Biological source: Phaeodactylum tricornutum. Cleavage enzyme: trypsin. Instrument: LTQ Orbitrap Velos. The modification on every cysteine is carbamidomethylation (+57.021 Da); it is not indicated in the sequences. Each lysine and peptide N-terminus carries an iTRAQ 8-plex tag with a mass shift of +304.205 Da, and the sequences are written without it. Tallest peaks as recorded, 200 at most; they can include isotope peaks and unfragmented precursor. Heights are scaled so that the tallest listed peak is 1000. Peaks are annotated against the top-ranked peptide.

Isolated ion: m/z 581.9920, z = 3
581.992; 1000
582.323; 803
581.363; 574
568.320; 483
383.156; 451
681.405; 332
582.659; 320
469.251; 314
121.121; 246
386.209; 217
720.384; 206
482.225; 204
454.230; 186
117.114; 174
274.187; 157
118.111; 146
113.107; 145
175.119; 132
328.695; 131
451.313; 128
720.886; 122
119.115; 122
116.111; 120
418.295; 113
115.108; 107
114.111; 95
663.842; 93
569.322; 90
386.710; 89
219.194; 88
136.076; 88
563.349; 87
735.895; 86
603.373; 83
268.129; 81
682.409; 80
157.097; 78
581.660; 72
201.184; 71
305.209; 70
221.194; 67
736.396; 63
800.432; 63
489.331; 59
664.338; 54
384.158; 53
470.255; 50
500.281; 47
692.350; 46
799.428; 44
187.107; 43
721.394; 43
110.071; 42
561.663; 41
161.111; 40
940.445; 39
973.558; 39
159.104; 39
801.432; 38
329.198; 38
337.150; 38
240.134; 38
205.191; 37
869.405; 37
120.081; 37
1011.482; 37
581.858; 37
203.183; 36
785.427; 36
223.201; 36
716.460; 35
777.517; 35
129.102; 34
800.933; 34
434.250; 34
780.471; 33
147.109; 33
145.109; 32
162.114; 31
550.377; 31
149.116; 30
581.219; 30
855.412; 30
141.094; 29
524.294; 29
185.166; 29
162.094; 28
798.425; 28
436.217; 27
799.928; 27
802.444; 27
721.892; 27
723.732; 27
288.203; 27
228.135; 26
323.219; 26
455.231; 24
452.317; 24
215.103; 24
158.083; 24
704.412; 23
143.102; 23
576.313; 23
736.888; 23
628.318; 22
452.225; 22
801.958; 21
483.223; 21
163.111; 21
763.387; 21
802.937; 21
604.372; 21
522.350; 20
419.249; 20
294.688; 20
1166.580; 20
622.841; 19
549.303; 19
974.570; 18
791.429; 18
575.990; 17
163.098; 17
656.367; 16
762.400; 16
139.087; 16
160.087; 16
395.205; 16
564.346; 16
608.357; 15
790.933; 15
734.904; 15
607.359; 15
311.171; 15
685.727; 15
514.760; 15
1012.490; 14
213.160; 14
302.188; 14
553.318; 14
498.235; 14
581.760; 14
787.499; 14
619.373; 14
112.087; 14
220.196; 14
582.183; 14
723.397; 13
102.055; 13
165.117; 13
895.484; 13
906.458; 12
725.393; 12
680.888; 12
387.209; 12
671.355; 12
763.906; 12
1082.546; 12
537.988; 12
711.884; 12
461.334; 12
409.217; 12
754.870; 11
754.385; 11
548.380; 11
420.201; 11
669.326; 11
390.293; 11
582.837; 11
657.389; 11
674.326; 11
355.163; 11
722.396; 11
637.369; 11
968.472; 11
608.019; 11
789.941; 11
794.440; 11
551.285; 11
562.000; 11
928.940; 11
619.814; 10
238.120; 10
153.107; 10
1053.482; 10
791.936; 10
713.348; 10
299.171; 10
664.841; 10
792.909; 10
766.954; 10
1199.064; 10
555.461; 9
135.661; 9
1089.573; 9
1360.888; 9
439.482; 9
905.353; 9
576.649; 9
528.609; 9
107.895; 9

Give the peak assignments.
102.055 -> immonium E | 112.087 -> immonium R-NH3 | 113.107 -> reporter ion | 114.111 -> reporter ion | 115.108 -> reporter ion | 116.111 -> reporter ion | 117.114 -> reporter ion | 118.111 -> reporter ion | 119.115 -> reporter ion | 121.121 -> reporter ion | 175.119 -> y1+ | 274.187 -> y2+ | 299.171 -> int. ANL | 328.695 -> y5++ | 329.198 -> y5++ isotope | 386.209 -> y6++ | 386.710 -> y6++ isotope | 387.209 -> y6++ 2nd isotope | 418.295 -> b1+ | 461.334 -> a2+ | 489.331 -> b2+ | 500.281 -> y4+ | 514.760 -> y9++ | 575.990 -> p-H2O+++ | 576.313 -> p-NH3+++ | 576.649 -> p-NH3+++ isotope | 581.992 -> p+++ | 582.323 -> p+++ isotope | 582.659 -> p+++ 2nd isotope | 603.373 -> b3+ | 604.372 -> b3+ isotope | 619.814 -> y11-NH3++ | 622.841 -> b9++ | 628.318 -> y11++ | 663.842 -> y12++ | 664.338 -> y12++ isotope | 664.841 -> y12++ 2nd isotope | 716.460 -> b4+ | 735.895 -> b11++ | 736.396 -> b11++ isotope | 754.385 -> y6-NH3+ | 785.427 -> b12++ | 787.499 -> b5+ | 869.405 -> y7-NH3+ | 940.445 -> y8-NH3+ | 973.558 -> b7+ | 974.570 -> b7+ isotope | 1011.482 -> y9-NH3+ | 1012.490 -> y9-NH3+ isotope

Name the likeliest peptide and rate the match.
* LANLAADDRPEVR, probability 99%

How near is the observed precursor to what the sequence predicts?
Theoretical m/z = 581.9933, thus error = -2.3 ppm.

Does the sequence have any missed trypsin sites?
No missed cleavages.

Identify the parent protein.
Protein MON2 homolog (PHATRDRAFT_49739, B7GBQ9), residues 1120 to 1132.